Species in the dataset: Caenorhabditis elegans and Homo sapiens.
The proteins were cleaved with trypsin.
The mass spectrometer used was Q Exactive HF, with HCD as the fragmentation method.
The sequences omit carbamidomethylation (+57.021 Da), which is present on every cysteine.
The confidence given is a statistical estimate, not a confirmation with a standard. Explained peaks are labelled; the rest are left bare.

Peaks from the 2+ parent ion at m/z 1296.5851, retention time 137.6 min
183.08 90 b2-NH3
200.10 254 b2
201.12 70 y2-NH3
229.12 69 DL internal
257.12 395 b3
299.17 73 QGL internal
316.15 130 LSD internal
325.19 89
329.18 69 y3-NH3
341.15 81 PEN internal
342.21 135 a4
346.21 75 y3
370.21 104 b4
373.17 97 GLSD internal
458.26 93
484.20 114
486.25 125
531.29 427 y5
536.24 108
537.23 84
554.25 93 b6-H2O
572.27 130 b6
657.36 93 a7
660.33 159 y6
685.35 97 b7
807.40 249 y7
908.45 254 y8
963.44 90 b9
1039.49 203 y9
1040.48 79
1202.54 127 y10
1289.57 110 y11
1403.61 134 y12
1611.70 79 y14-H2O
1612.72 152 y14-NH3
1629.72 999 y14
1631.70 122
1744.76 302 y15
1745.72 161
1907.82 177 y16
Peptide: AQGLSDLYDPENSYMTFEGQQAK (prob. 0.99)
Modifications: none | Elemental formula: C112H166N28O41S | Share of listed intensity explained: 85% | Bonds covered: 16 of 22 | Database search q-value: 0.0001 | Protein: Probable nuclear transport factor 2 (ran-4, Q21735) | Species: Caenorhabditis elegans | Order taken from the database: A1-Q2, S5-D6, P10-E11, G19-Q20, Q21-K23